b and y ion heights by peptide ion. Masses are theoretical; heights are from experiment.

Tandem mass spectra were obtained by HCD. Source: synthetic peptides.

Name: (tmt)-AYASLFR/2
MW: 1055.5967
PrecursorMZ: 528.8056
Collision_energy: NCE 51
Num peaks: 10
175.119 999 y1
301.207 809 b1
322.187 120 y2
435.271 30 y3
464.271 949 b2
522.303 60 y4
535.308 909 b3
593.341 80 y5
622.340 450 b4
756.404 20 y6

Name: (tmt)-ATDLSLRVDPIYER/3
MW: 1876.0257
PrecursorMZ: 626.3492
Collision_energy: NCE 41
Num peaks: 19
175.119 999 y1
301.207 180 b1
402.255 50 b2
467.225 40 y3
493.795 100 b7++
517.282 549 b3
543.329 40 b8++
580.309 40 y4
600.843 569 b9++
630.366 140 b4
649.369 100 b10++
677.362 919 y5
680.883 140 y11++
705.911 30 b11++
717.398 150 b5
792.389 50 y6
830.482 70 b6
851.964 60 b13++
891.457 40 y7

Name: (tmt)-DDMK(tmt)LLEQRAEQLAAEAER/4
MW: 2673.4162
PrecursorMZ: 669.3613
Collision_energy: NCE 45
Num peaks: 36
175.119 999 y1
288.143 10 y5++
304.162 70 y2
345.197 260 b1
375.199 430 y3
460.224 549 b2
474.765 330 b4++
504.241 100 y4
529.969 30 b9+++
531.307 360 b5++
575.278 220 y5
587.849 310 b6++
591.265 90 b3
596.662 110 b11+++
622.323 20 y11++
639.349 210 b12+++
646.315 320 y6
652.370 270 b7++
677.043 140 b13+++
686.352 210 y12++
695.394 30 y16+++
700.722 160 b14+++
716.400 150 b8++
724.401 70 b15+++
739.074 40 y17+++
759.400 160 y7
777.416 80 y18+++
807.416 50 y14++
834.109 30 b18+++
863.958 40 y15++
887.458 150 y8
894.490 20 b11++
958.519 50 b12++
1016.501 80 y9
1050.580 50 b14++
1087.538 160 y10

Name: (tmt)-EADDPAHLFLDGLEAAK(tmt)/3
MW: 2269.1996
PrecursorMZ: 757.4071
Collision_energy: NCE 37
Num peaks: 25
359.213 40 b1
376.276 220 y1
430.250 20 b2
447.313 210 y2
483.230 999 b7++
518.350 270 y3
539.772 380 b8++
545.277 140 b3
613.306 130 b9++
647.393 230 y4
660.304 669 b4
669.848 30 b10++
721.914 10 y11++
727.362 60 b11++
755.872 50 b12++
760.477 50 y5
805.959 10 y13++
817.498 220 y6
828.394 639 b6
876.936 10 b14++
932.525 170 y7
965.453 40 b7
1045.609 100 y8
1192.677 90 y9
1305.762 20 y10

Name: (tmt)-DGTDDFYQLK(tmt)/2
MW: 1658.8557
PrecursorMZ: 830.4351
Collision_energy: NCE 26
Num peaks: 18
345.197 450 b1
376.276 659 y1
402.219 70 b2
489.360 330 y2
503.266 100 b3
617.418 240 y3
618.293 699 b4
733.320 999 b5
780.482 210 y4
880.389 250 b6
927.550 639 y5
1042.577 420 y6
1043.452 110 b7
1157.604 80 y7
1171.510 290 b8
1258.652 40 y8
1284.595 200 b9
1315.673 230 y9

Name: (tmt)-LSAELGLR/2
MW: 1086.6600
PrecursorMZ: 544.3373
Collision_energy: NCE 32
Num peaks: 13
175.119 766 y1
343.254 333 b1
345.224 33 y3
430.286 133 b2
458.309 733 y4
501.323 166 b3
587.351 33 y5
630.366 999 b4
658.388 100 y6
743.450 300 b5
745.420 566 y7
800.472 899 b6
913.556 366 b7

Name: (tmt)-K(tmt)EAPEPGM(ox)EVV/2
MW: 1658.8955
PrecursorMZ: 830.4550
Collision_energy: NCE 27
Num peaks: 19
118.086 10 y1
217.155 20 y2
346.197 10 y3
493.233 10 y4
507.305 270 b5++
555.832 60 b6++
584.342 70 b7++
587.428 50 b1
647.307 410 y6
657.860 230 b8++
716.471 110 b2
722.381 849 b9++
771.916 999 b10++
787.508 180 b3
873.402 60 y8
944.439 20 y9
1013.603 390 b5
1167.677 20 b7
1314.713 10 b8

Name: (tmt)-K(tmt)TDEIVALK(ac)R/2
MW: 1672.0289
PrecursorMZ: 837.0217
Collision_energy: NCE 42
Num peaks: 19
175.119 999 y1
345.224 182 y2
458.309 117 y3
523.318 765 b5++
529.346 143 y4
572.853 467 b6++
587.428 221 b1
608.371 208 b7++
628.414 104 y5
741.498 272 y6
803.503 584 b3
870.541 571 y7
932.545 402 b4
985.568 65 y8
1045.629 246 b5
1086.615 91 y9
1144.698 195 b6
1215.735 91 b7
1498.925 52 b9

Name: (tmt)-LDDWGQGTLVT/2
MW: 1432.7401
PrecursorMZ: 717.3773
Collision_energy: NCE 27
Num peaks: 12
120.066 31 y1
219.134 265 y2
332.218 47 y3
343.254 16 b1
458.281 31 b2
573.308 203 b3
759.387 671 b4
816.409 437 b5
944.468 546 b6
1001.489 265 b7
1102.537 999 b8
1215.621 937 b9

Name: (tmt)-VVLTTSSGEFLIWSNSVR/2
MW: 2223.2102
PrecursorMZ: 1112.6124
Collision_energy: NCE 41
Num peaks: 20
175.119 250 y1
274.187 40 y2
329.239 999 b1
361.219 50 y3
428.307 629 b2
475.262 40 y4
541.391 300 b3
562.294 70 y5
642.439 140 b4
743.486 60 b5
748.374 80 y6
830.518 50 b6
861.458 30 y7
974.572 60 b8
1121.610 50 y9
1250.683 40 b10
1307.674 30 y11
1363.767 30 b11
1394.706 40 y12
1582.786 30 y14

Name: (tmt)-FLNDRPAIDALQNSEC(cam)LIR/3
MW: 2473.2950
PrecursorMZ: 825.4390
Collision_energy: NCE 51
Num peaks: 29
175.119 999 y1
281.163 10 y4++
288.203 120 y2
377.239 939 b1
401.287 90 y3
438.250 70 b5++
486.777 10 b6++
490.323 430 b2
522.295 70 b7++
561.318 190 y4
578.837 50 b8++
604.366 310 b3
636.351 859 b9++
671.869 200 b10++
690.360 60 y5
719.393 649 b4
728.411 50 b11++
777.392 60 y6
792.441 40 b12++
800.412 10 y14++
849.462 30 b13++
891.435 50 y7
972.546 20 b6
1043.583 60 b7
1132.578 20 y9
1203.615 60 y10
1271.695 90 b9
1318.642 20 y11
1342.732 20 b10

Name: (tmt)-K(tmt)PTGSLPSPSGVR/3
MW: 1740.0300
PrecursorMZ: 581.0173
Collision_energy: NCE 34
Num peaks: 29
175.119 330 y1
258.150 60 y5++
274.187 10 y2
294.218 709 b1++
331.209 20 y3
342.744 30 b2++
350.193 150 y7++
393.268 110 b3++
418.241 20 y4
421.779 120 b4++
465.295 709 b5++
515.294 250 y5
521.837 999 b6++
570.363 70 b7++
577.812 100 y12++
587.428 270 b1
602.326 140 y6
613.879 450 b8++
699.378 949 y7
705.922 100 b10++
734.432 220 b11++
783.966 130 b12++
812.462 60 y8
899.495 50 y9
929.582 70 b5
956.516 90 y10
1042.666 110 b6
1057.564 50 y11
1154.616 390 y12